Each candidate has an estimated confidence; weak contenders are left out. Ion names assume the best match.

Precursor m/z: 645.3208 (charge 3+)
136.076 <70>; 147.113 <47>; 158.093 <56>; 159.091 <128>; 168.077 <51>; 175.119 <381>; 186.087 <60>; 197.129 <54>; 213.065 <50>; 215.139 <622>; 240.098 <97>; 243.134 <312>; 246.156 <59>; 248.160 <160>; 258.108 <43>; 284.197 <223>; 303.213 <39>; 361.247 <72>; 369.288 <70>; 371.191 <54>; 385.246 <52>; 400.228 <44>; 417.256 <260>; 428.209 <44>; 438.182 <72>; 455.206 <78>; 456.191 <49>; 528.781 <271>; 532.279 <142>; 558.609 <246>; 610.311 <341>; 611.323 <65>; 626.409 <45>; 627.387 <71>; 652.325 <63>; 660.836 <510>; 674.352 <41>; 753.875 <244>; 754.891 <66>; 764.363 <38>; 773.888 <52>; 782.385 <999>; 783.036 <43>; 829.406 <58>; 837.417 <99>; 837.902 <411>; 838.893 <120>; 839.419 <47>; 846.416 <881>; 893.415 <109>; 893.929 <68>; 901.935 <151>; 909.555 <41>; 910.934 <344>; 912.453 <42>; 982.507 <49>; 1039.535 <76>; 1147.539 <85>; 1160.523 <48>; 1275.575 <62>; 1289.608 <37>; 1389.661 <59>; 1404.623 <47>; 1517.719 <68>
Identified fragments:
175.119	y1 +R
303.213	y2 +K
417.256	y3 +N
532.279	y4 +D
528.781	y9++
610.311	y10++ +Y
660.836	y11++ +T
753.875	y12++ +W
782.385	y13++ +G
846.416	y14++ +Q
910.934	y15++ +E
243.134	b2 +IE
371.191	b3 +Q
428.209	b4 +G
158.093	y1-NH3
400.228	y3-NH3
982.507	y8-NH3
1039.535	y9-NH3
652.325	y11-NH3++
837.417	y14-H2O++
837.902	y14-NH3++
901.935	y15-H2O++
215.139	a2
186.087	int. QG
197.129	int. PV
240.098	int. EQ-H2O
258.108	int. EQ
136.076	immonium Y
159.091	immonium W
Peptide: IEQGWTYGPVRDDNKR - 0.99
PTMs: none
Elemental formula: C84H128N26O27
Matched intensity: 73%
Bond coverage: 11 of 15
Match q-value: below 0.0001
Residues whose order the peaks leave open: G8-D12

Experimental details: Organism: Mus musculus. Enzymatic digestion was performed using trypsin. Note that the data were acquired on Q Exactive HF with HCD fragmentation.